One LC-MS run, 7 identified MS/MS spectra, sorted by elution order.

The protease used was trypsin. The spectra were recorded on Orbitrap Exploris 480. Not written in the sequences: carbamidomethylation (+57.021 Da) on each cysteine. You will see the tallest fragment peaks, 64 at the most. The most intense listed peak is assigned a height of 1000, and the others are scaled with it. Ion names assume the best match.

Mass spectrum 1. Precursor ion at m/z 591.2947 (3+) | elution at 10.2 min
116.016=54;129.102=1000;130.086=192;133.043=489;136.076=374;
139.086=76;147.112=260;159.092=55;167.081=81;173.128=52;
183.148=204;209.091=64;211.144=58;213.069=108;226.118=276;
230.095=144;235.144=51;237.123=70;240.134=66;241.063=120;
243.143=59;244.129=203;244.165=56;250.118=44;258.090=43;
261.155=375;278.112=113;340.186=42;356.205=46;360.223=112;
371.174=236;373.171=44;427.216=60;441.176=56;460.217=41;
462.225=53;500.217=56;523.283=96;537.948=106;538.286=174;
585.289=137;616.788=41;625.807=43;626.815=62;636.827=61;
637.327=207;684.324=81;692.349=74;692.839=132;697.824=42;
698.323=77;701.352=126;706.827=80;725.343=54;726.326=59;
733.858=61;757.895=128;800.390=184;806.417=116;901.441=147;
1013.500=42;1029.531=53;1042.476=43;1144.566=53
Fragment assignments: 129.102 [y1-H2O+] | 130.086 [y1-NH3+] | 133.043 [a1+] | 136.076 [Imm-Y] | 147.112 [y1+] | 183.148 [internal-PI-CO] | 211.144 [internal-PI] | 230.095 [a2+] | 243.143 [y2-H2O+] | 244.129 [y2-NH3+] | 250.118 [internal-YN-CO] | 258.090 [b2+] | 261.155 [y2+] | 278.112 [internal-YN] | 340.186 [internal-PIE] | 360.223 [y3+] | 371.174 [b3+] | 373.171 [internal-EKD] | 427.216 [b7-H2O++] | 441.176 [internal-YNY] | 500.217 [b4+] | 523.283 [y4+] | 537.948 [y13+++] | 538.286 [y13+++ isotope] | 585.289 [precursor-H2O+++] | 616.788 [b10-NH3++] | 636.827 [y10++] | 637.327 [y5+] | 692.349 [y11-H2O++] | 692.839 [y11-NH3++] | 697.824 [b11-H2O++] | 698.323 [b11-NH3++] | 701.352 [y11++] | 706.827 [b11++] | 757.895 [y12++] | 800.390 [y6+] | 806.417 [y13++] | 901.441 [y7+] | 1029.531 [y8+] | 1144.566 [y9+]
ID: CPIEKDKTYNYVNK (confidence 99%)
Chemical formula: C78H122N20O25S | Precursor error: +0.7 ppm

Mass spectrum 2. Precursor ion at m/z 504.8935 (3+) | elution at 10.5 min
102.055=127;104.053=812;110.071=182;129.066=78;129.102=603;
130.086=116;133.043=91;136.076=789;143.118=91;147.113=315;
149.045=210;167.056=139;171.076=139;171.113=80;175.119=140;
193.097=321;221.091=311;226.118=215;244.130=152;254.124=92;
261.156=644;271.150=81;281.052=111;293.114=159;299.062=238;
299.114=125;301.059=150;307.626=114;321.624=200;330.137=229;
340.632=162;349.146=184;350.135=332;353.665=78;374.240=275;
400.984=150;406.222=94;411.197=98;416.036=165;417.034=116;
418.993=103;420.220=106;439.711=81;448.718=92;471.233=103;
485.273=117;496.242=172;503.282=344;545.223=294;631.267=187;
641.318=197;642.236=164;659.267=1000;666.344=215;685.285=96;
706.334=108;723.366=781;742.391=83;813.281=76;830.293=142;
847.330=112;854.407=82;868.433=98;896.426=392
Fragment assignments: 102.055 [Imm-E] | 104.053 [Imm-M] | 129.102 [y1-H2O+] | 130.086 [y1-NH3+] | 133.043 [Imm-C(cam)] | 136.076 [Imm-Y] | 147.113 [y1+] | 193.097 [internal-GY-CO] | 221.091 [internal-GY] | 244.130 [y2-NH3+] | 254.124 [b2-NH3+] | 261.156 [y2+] | 271.150 [b2+] | 293.114 [internal-YE] | 321.624 [b5-NH3++] | 330.137 [b5++] | 350.135 [internal-GYE] | 374.240 [y3+] | 485.273 [y4-H2O+] | 503.282 [y4+] | 545.223 [b4+] | 642.236 [b5-NH3+] | 659.267 [b5+] | 666.344 [y5+] | 706.334 [y6-NH3+] | 723.366 [y6+] | 847.330 [b7+] | 854.407 [y7+]
ID: NRCNNMGYEINK (confidence 99%)
Chemical formula: C60H97N21O21S2 | Precursor error: -1.5 ppm

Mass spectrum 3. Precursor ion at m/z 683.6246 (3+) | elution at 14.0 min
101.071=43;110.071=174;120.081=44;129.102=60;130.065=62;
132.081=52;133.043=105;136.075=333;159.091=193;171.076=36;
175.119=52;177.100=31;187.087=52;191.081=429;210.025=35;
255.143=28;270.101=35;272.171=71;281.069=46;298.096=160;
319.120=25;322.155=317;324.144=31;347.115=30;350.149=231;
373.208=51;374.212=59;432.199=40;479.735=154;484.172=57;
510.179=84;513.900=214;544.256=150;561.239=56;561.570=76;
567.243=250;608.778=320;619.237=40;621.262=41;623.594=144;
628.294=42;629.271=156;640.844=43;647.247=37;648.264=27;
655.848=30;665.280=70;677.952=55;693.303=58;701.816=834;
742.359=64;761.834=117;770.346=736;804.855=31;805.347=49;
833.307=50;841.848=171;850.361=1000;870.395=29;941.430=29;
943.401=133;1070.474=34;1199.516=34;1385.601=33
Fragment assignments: 101.071 [Imm-Q] | 110.071 [Imm-H] | 133.043 [Imm-C(cam)] | 136.075 [Imm-Y] | 159.091 [Imm-W] | 175.119 [y1+] | 255.143 [y2-NH3+] | 270.101 [internal-CH-CO] | 272.171 [y2+] | 298.096 [internal-CH] | 319.120 [internal-WC-CO] | 322.155 [a2+] | 324.144 [internal-HW] | 347.115 [internal-WC] | 350.149 [b2+] | 432.199 [y3+] | 479.735 [y8++] | 484.172 [internal-WCH] | 510.179 [b3+] | 513.900 [y12+++] | 544.256 [y9++] | 567.243 [y13+++] | 608.778 [y10++] | 628.294 [y5-NH3+] | 629.271 [y14+++] | 677.952 [precursor-NH3+++] | 693.303 [y11-NH3++] | 701.816 [y11++] | 761.834 [y12-NH3++] | 770.346 [y12++] | 841.848 [y13-NH3++] | 850.361 [y13++] | 870.395 [y7-NH3+] | 941.430 [y8-NH3+] | 943.401 [y14++] | 1070.474 [y9-NH3+] | 1199.516 [y10-NH3+] | 1385.601 [y11-NH3+]
ID: YWCHWEEAQNGRCPR (confidence 99%)
Chemical formula: C88H121N29O25S2 | Precursor error: -0.5 ppm

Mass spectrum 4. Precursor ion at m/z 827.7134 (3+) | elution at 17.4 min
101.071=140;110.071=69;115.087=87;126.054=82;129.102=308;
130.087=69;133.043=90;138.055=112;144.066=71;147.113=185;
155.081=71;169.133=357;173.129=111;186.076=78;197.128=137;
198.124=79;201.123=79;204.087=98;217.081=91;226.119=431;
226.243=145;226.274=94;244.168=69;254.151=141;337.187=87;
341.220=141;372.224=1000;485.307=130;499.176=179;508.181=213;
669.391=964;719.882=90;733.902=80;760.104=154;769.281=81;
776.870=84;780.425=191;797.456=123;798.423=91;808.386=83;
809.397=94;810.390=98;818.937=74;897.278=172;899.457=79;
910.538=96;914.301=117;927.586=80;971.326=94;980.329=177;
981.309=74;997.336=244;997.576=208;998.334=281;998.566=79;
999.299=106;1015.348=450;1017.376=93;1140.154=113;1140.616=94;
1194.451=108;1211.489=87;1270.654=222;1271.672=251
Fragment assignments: 101.071 [a1+] | 110.071 [Imm-H] | 129.102 [y1-H2O+] | 130.087 [y1-NH3+] | 133.043 [Imm-C(cam)] | 147.113 [y1+] | 169.133 [internal-PV-CO] | 173.129 [internal-SL-CO] | 197.128 [internal-PV] | 198.124 [internal-QP-CO] | 201.123 [internal-SL] | 217.081 [internal-DT] | 226.119 [internal-QP] | 254.151 [internal-PVG] | 372.224 [y3+] | 485.307 [y4+] | 499.176 [b9-H2O++] | 508.181 [b9++] | 669.391 [y6+] | 733.902 [y14++] | 780.425 [y7-NH3+] | 797.456 [y7+] | 897.278 [b8-NH3+] | 910.538 [y8+] | 914.301 [b8+] | 997.336 [b9-H2O+] | 997.576 [y9+] | 998.334 [b9-NH3+] | 1015.348 [b9+] | 1194.451 [b11-NH3+] | 1211.489 [b11+] | 1270.654 [y12+]
ID: QGHSDNCDTPVGSESLQPSLPQK (confidence 90%)
Chemical formula: C101H161N31O40S | Precursor error: -2.2 ppm

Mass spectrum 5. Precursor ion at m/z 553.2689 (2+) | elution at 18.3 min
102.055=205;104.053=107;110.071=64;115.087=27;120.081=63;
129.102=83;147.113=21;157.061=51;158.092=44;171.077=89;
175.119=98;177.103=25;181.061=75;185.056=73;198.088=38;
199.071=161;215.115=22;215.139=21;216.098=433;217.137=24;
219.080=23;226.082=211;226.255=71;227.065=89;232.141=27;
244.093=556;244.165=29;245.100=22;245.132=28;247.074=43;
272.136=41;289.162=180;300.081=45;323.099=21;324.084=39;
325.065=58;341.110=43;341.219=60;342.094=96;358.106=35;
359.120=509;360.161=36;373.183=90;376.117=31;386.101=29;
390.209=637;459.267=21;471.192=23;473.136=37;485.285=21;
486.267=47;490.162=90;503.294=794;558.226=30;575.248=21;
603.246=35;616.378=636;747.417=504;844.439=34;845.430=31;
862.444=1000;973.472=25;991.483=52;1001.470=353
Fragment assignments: 102.055 [Imm-E] | 104.053 [Imm-M] | 158.092 [y1-NH3+] | 175.119 [y1+] | 215.115 [y2-NH3+] | 215.139 [internal-IT] | 216.098 [a2+] | 217.137 [internal-ML-CO] | 219.080 [internal-DM-CO] | 226.082 [b2-H2O+] | 227.065 [b2-NH3+] | 232.141 [y2+] | 244.093 [b2+] | 245.132 [internal-ML] | 247.074 [internal-DM] | 272.136 [y3-NH3+] | 289.162 [y3+] | 341.110 [b3-H2O+] | 342.094 [b3-NH3+] | 358.106 [internal-EDM-H2O] | 359.120 [b3+] | 360.161 [internal-DML] | 373.183 [y4-NH3+] | 376.117 [internal-EDM] | 390.209 [y4+] | 459.267 [internal-MLIT] | 473.136 [b4-NH3+] | 485.285 [y5-H2O+] | 486.267 [y5-NH3+] | 490.162 [b4+] | 503.294 [y5+] | 575.248 [a5+] | 603.246 [b5+] | 616.378 [y6+] | 747.417 [y7+] | 844.439 [y8-H2O+] | 862.444 [y8+] | 973.472 [y9-H2O+] | 991.483 [y9+]
ID: NEDMLITGGR (confidence 99%)
Chemical formula: C44H76N14O17S | Precursor error: -0.1 ppm

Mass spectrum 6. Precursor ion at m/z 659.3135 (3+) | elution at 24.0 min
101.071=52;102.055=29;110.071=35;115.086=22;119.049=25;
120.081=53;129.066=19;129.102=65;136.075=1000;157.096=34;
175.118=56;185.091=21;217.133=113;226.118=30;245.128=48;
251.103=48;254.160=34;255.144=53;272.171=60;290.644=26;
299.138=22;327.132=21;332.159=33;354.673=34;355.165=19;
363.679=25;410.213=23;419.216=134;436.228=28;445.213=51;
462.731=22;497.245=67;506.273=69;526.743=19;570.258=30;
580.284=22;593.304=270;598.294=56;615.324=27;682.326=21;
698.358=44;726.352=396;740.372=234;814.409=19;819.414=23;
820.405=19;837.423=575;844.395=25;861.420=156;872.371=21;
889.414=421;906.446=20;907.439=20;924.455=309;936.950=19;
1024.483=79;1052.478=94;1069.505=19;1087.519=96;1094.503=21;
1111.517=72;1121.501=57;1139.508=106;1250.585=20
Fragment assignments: 101.071 [Imm-Q] | 120.081 [Imm-F] | 136.075 [Imm-Y] | 157.096 [internal-SP-CO] | 175.118 [y1+] | 185.091 [internal-SP] | 226.118 [internal-PQ] | 245.128 [y4-NH3++] | 251.103 [internal-YS] | 254.160 [b2+] | 255.144 [y2-NH3+] | 272.171 [y2+] | 290.644 [b5-H2O++] | 299.138 [internal-YY-CO] | 327.132 [internal-YY] | 332.159 [internal-SPF] | 354.673 [b6-H2O++] | 355.165 [b6-NH3++] | 363.679 [b6++] | 410.213 [y7-H2O++] | 419.216 [y7++] | 445.213 [b7++] | 462.731 [y8++] | 497.245 [b4+] | 506.273 [y4+] | 526.743 [b8++] | 570.258 [b9++] | 580.284 [b5-H2O+] | 593.304 [y5+] | 598.294 [b5+] | 698.358 [a6+] | 726.352 [b6+] | 740.372 [y6+] | 819.414 [y7-H2O+] | 820.405 [y7-NH3+] | 837.423 [y7+] | 861.420 [a7+] | 889.414 [b7+] | 906.446 [y8-H2O+] | 924.455 [y8+] | 1024.483 [a8+] | 1052.478 [b8+] | 1069.505 [y9-H2O+] | 1087.519 [y9+] | 1111.517 [a9+] | 1121.501 [b9-H2O+] | 1139.508 [b9+] | 1250.585 [y10+]
ID: RPQDTQYYSPFSSFPR (confidence 99%)
Chemical formula: C90H126N24O27 | Precursor error: -1.9 ppm

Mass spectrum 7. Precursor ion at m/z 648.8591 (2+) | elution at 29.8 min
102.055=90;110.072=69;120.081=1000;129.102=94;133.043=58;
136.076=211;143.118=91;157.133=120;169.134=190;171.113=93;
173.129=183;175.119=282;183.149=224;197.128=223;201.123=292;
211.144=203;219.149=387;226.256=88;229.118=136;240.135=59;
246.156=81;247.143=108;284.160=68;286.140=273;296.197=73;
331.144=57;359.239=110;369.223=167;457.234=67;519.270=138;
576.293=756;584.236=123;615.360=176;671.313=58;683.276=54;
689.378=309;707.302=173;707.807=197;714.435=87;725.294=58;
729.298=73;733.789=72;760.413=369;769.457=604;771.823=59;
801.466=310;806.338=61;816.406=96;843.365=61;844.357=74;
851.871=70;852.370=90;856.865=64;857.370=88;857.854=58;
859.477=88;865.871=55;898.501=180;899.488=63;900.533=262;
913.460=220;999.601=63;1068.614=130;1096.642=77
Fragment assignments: 102.055 [Imm-E] | 175.119 [y1+] | 201.123 [a2+] | 229.118 [b2+] | 286.140 [b3+] | 769.457 [y7+] | 898.501 [y8+] | 1068.614 [y10+]
ID: DLGLEPLALAER (confidence 90%)
Chemical formula: C57H97N15O19 | Precursor error: -3.8 ppm